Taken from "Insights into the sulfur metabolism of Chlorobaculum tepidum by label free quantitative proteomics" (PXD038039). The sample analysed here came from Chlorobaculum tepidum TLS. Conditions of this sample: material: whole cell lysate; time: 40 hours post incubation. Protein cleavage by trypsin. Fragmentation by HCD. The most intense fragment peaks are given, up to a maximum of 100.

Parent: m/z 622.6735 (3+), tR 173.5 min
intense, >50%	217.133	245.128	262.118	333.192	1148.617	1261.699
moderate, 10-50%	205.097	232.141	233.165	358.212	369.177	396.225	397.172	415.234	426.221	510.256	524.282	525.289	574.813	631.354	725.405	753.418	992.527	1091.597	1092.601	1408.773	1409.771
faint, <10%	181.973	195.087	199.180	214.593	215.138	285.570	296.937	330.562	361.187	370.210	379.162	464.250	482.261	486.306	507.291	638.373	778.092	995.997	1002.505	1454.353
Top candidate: FGGVPFLGVD[Dehydrated]GISIVGHGR [0.85]
Modified residues: dehydration on D10; Formula: C87H132N24O22; Calculated monoisotopic mass: 1864.9948 Da; Intensity explained: 79%; Cleavages seen: 13 of 18; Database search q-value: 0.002; From protein: Phosphate acyltransferase (plsX, Q8KAP3); Location: 283-301; Species: Chlorobaculum tepidum; Order taken from the database: F1-G2, D10-I12, G16-H17, G18-R19
Fragment assignments: b_3+ 262.12; y_12+ 1148.62; internal PF-CO 217.13; internal PF 245.13; a_4+ 333.19; y_13+ 1261.70; b_2+ 205.10; y_7+ 725.41; y_10+ 992.53; y_4+ 426.22; y_5+ 525.29; y_15++ 753.42; internal PFL 358.21; y_13++ 631.35; y_12++ 574.81; y_14+ isotope 1409.77; y_11+ isotope 1092.60; y_2+ 232.14; y_14+ 1408.77; y_11+ 1091.60; internal PFLG 415.23; b_4+ 361.19; internal GH 195.09; y_6+ 638.37